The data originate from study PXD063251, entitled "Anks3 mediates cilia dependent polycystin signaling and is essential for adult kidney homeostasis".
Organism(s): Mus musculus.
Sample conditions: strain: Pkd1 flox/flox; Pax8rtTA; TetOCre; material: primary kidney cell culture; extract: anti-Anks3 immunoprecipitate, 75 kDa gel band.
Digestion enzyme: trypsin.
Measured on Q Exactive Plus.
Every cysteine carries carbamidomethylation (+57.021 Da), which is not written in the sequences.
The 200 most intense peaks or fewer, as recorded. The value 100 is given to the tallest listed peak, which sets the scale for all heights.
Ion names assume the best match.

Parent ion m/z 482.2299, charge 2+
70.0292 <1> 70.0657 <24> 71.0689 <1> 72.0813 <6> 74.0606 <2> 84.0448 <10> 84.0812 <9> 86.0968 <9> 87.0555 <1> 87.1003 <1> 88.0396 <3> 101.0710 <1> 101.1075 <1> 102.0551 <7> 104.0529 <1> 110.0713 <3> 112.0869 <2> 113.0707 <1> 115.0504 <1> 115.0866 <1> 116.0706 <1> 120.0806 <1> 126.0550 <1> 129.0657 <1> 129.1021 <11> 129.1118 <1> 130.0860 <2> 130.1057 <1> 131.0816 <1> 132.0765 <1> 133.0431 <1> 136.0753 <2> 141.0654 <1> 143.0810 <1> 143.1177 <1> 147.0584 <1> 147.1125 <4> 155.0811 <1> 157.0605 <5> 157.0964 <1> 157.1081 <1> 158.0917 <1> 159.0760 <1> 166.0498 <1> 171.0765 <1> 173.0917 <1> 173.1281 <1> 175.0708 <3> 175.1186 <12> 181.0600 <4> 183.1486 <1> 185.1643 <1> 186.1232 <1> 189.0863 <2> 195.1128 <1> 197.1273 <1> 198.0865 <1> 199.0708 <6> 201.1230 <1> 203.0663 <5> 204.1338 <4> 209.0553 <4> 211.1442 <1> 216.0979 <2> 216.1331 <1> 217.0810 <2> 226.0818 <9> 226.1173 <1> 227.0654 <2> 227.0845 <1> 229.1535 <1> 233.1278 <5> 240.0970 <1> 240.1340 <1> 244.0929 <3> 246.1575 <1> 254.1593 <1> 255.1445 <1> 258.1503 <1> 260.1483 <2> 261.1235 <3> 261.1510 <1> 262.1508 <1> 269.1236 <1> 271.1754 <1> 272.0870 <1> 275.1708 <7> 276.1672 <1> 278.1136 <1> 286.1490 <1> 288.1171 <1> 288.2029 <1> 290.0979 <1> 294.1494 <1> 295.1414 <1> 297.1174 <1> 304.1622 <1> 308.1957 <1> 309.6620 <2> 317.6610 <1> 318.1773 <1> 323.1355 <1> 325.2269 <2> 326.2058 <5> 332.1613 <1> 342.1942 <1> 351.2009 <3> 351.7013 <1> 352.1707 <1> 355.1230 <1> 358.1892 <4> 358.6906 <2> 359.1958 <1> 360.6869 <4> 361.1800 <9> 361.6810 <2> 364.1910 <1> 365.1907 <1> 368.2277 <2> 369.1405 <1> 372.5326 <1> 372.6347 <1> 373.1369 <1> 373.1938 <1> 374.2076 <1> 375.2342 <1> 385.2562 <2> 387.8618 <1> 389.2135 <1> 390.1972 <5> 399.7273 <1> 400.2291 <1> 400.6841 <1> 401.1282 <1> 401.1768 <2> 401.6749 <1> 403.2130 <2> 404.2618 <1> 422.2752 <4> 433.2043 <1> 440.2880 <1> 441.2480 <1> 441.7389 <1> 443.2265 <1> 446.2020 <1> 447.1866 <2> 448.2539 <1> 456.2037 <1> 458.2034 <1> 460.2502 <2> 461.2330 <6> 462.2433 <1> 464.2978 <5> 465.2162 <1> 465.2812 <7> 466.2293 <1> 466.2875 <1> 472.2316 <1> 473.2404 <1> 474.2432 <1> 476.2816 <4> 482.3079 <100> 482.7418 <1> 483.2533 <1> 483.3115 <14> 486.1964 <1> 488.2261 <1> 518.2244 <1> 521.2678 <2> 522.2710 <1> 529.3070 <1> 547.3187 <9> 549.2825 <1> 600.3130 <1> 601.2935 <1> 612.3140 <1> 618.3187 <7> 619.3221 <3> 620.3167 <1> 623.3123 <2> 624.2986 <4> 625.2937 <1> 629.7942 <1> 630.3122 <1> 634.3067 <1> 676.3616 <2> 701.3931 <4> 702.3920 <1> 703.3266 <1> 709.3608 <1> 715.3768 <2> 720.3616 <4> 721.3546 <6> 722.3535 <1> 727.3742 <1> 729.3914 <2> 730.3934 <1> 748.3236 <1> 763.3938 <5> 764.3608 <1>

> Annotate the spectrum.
[(147.1125, "y1"), (204.1338, "y2"), (275.1708, "y3"), (389.2135, "y4"), (195.1128, "y4 2+"), (460.2502, "y5"), (623.3123, "y6"), (720.3616, "y7"), (360.6869, "y7 2+"), (244.0929, "b2"), (129.1021, "y1-H2O"), (130.0860, "y1-NH3"), (186.1232, "y2-H2O"), (443.2265, "y5-NH3"), (352.1707, "y7-NH3 2+"), (226.0818, "b2-H2O"), (227.0654, "b2-NH3"), (323.1355, "b3-H2O"), (486.1964, "b4-H2O"), (102.0551, "a1"), (216.0979, "a2"), (332.1613, "internal-PYA"), (446.2020, "internal-NPYA"), (70.0657, "Imm-P"), (84.0448, "Imm-E-H2O"), (84.0812, "Imm-K-NH3"), (87.0555, "Imm-N"), (101.1075, "Imm-K"), (136.0753, "Imm-Y"), (71.0689, "Imm-P iso1"), (130.1057, "y1-H2O iso1"), (227.0845, "b2-H2O iso1")]

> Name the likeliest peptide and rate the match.
ENPYANAGK
Chance of being right: 0.99

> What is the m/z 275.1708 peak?
Ion: y3. m/z: 275.1708. Corresponds to the last 3 residues (AGK), charge 1+.

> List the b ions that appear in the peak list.
b2.